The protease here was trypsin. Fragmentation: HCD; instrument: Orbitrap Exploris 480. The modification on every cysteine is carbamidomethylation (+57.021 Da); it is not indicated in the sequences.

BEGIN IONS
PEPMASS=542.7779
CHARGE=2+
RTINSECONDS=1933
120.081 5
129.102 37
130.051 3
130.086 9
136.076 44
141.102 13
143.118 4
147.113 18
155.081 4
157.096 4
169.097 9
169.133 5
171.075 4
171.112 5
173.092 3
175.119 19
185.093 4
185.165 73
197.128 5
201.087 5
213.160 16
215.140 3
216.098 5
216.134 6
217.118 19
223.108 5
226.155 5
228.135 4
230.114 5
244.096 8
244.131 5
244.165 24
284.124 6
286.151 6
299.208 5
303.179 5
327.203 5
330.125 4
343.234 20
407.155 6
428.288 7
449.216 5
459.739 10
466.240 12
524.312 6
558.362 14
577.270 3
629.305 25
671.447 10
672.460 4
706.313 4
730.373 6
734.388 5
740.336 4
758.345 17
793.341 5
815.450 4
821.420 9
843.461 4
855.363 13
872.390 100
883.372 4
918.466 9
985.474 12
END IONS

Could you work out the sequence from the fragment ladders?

The precursor, m/z 542.7779 with charge state 2+, has neutral mass 1083.541 Da.

The y series goes from the C-terminus, and its starting value is water plus a proton (19.018):
y1 175.119: +156.101 = R
y2 303.179: +128.060 = Q
y3 466.240: +163.061 = Y
y4 629.305: +163.065 = Y
y5 758.345: +129.040 = E
y6 872.390: +114.045 = N
y7 985.474: +113.084 = L/I
Last y ion to whole peptide (MH+): 99.07 = V

Start at 1.007 (a proton) and follow the b series from the N-terminus:
b2 213.160: +212.153 = possibly L/I + V
b3 327.203: +114.043 = N

VINEYYQR, calculated mass 1083.535 Da, is the peptide that was matched. The steps do not tell L from I, so the letters chosen there are not shown by the ladders.

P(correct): 99%
Annotation: 175.12 [y_1 +R], 303.18 [y_2 +Q], 466.24 [y_3 +Y], 629.31 [y_4 +Y], 758.35 [y_5 +E], 872.39 [y_6 +N], 985.47 [y_7 +I], 213.16 [b_2 +VI], 327.20 [b_3 +N], 286.15 [y_2-NH3], 449.22 [y_3-NH3], 740.34 [y_5-H2O], 855.36 [y_6-NH3], 185.17 [a_2], 299.21 [a_3], 228.14 [IN internal], 407.16 [NEY internal], 136.08 [Imm-Y]